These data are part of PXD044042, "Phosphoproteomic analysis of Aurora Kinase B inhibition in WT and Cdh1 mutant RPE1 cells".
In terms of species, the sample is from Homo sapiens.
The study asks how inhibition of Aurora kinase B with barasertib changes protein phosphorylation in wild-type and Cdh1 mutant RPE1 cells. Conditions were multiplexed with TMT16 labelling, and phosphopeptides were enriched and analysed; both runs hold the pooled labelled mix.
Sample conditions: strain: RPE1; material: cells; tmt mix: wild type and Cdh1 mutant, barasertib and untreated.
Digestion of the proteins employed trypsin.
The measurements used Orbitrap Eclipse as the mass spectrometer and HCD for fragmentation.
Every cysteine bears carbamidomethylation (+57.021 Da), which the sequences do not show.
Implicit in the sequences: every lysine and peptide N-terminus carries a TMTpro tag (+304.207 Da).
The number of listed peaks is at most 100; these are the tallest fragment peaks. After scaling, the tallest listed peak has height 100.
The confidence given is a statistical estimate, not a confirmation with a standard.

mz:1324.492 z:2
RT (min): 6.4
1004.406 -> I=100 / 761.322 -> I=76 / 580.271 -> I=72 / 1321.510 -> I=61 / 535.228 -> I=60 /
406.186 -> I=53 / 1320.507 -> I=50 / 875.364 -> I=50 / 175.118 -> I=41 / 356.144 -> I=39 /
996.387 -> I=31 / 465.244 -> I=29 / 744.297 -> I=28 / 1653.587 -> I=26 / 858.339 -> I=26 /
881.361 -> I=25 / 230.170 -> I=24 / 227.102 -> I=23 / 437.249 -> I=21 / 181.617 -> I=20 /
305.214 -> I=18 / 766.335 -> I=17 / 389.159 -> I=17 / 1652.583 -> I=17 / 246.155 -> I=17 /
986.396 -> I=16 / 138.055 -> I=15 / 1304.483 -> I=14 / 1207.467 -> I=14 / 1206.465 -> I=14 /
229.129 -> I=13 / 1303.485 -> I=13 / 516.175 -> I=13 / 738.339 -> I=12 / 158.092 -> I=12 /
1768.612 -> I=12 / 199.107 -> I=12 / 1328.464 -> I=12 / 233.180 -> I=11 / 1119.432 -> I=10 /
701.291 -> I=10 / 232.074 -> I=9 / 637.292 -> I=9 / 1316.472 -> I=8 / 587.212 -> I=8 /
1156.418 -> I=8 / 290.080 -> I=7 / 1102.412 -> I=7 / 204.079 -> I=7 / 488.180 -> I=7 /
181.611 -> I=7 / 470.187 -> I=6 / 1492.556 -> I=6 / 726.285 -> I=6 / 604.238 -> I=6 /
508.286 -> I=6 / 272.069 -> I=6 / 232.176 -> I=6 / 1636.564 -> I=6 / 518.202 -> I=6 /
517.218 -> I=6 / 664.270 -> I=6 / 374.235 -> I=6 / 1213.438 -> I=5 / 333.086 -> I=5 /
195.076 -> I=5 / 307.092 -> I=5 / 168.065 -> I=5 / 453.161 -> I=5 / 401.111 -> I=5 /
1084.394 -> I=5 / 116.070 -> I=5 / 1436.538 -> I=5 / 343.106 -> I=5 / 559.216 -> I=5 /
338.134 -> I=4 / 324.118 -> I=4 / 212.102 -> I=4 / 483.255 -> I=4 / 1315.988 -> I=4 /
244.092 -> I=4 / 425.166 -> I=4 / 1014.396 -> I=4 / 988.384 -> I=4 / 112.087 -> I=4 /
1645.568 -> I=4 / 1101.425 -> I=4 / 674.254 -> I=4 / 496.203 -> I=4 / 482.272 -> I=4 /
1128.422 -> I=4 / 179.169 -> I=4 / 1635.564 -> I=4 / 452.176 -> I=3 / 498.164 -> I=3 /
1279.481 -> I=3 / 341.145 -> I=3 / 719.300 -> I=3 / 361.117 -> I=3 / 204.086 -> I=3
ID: CDGEDDCGDNSDENPEECAR (prob. 0.99)
Modifications: only the fixed ones; Theoretical neutral mass: 2646.9665 Da; Explained intensity: 83%; Protein match: Prolow-density lipoprotein receptor-related protein 1 (LRP1, Q07954); Species: Homo sapiens; Residues the ladder does not order: none
Fragment ions: 1004.406 -> y8; 761.322 -> y6; 580.271 -> b2; 1321.510 -> y11 iso1; 535.228 -> y4; 406.186 -> y3; 1320.507 -> y11; 875.364 -> y7; 175.118 -> y1; 356.144 -> int(PEE); 996.387 -> b6; 465.244 -> b1; 744.297 -> y6-NH3; 1653.587 -> y14 iso1; 858.339 -> y7-NH3; 881.361 -> b5; 227.102 -> int(PE); 437.249 -> a1; 305.214 -> tag ion; 766.335 -> b4; 389.159 -> y3-NH3; 1652.583 -> y14; 246.155 -> y2; 986.396 -> y8-H2O; 1304.483 -> y11-NH3 iso1; 1207.467 -> y10 iso1; 1206.465 -> y10; 229.129 -> y2-NH3; 1303.485 -> y11-NH3; 516.175 -> int(PEEC); 738.339 -> a4; 158.092 -> y1-NH3; 199.107 -> int(PE-CO); 1328.464 -> b9; 1119.432 -> y9; 232.074 -> int(CA); 637.292 -> b3; 587.212 -> int(PEECA); 1156.418 -> b7; 290.080 -> int(EC); 1102.412 -> y9-NH3; 204.079 -> int(CA-CO); 470.187 -> int(ENPE); 1492.556 -> y13; 272.069 -> int(EC-H2O); 1636.564 -> y14-NH3 iso1; 518.202 -> y4-NH3; 517.218 -> y4-H2O; 664.270 -> y5; 1213.438 -> b8; 333.086 -> int(DCG); 343.106 -> int(ECA-H2O); 338.134 -> int(PEE-H2O); 212.102 -> int(NP); 244.092 -> int(EN); 112.087 -> immonium R-NH3; 1101.425 -> y9-H2O; 1128.422 -> a7; 1635.564 -> y14-NH3; 341.145 -> int(ENP); 361.117 -> int(ECA)